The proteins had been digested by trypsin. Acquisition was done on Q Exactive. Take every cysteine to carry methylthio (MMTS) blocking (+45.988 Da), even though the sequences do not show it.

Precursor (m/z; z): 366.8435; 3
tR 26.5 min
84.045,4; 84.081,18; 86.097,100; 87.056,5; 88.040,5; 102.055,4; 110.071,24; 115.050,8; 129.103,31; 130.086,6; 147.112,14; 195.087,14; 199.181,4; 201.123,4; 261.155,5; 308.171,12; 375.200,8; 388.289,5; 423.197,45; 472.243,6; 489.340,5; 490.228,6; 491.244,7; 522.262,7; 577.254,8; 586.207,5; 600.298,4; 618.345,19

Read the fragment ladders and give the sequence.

Precursor: m/z 366.8435; charge: 3+; neutral mass: 1097.509 Da.

Stepping through the y ions from the C-terminus, beginning from water plus a proton (19.018):
y1 147.112: +128.094 = K
y2 261.155: +114.043 = N
y3 375.200: +114.045 = N
y4 490.228: +115.028 = D
y5 577.254: +87.026 = S
The gap from the last y ion to the whole peptide (MH+) is 521.26, which corresponds to an unresolved gap

From a start of one proton (1.007), the b ions read from the N-terminal end:
b2 195.087: +194.080 = possibly G + H
b3 308.171: +113.084 = L/I
b4 423.197: +115.026 = D
b5 522.262: +99.065 = V

Putting the steps together: <194.080>LDVSDNNK. This is not a full sequence. L is written for L/I.

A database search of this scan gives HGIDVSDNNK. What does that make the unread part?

HG weighs 194.080, for the gap of 194.080.
Total: 1097.510 Da calculated, 1097.509 Da from the precursor.

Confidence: very strong
Interpreted peaks: 84.08 (K-NH3 immonium); 86.10 (L/I immonium); 87.06 (N immonium); 88.04 (D immonium); 110.07 (H immonium); 129.10 (y1-H2O); 130.09 (y1-NH3); 147.11 (y1); 195.09 (b2); 261.16 (y2); 308.17 (b3); 375.20 (y3); 423.20 (b4); 490.23 (y4); 522.26 (b5); 577.25 (y5)